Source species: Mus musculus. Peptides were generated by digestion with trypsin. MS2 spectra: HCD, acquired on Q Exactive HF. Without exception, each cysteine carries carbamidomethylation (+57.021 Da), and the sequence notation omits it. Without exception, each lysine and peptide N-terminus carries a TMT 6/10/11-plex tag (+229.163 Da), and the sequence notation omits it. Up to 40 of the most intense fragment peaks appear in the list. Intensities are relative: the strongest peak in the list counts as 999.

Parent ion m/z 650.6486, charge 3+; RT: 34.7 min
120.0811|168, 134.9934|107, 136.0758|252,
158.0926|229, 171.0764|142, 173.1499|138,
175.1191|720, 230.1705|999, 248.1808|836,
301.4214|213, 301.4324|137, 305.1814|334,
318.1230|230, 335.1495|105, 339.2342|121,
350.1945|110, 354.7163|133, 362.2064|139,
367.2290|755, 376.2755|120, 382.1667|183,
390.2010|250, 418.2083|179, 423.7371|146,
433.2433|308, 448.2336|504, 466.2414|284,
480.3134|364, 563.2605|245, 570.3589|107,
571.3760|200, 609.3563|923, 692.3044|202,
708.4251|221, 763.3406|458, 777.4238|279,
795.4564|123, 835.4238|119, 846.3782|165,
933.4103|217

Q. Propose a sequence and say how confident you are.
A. HLEVSSASM(ox)AEDLCR
Match probability: 99%

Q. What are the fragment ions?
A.
175.1191	y1
335.1495	y2
448.2336	y3
563.2605	y4
692.3044	y5
763.3406	y6
367.2290	b1
480.3134	b2
609.3563	b3
305.1814	b3++
708.4251	b4
354.7163	b4++
795.4564	b5
158.0926	y1-NH3
318.1230	y2-NH3
846.3782	y7-CH4SO
933.4103	y8-CH4SO
339.2342	a1
230.1705	tag ion

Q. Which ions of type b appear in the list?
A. b1, b2, b3, b4 and b5.

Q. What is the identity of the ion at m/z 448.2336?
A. At m/z 448.2336 the ion is y3, which denotes the last 3 residues (LCR), charge 1+.

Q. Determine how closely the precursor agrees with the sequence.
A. Using the theoretical m/z of 650.6468, one obtains an error of +2.8 ppm.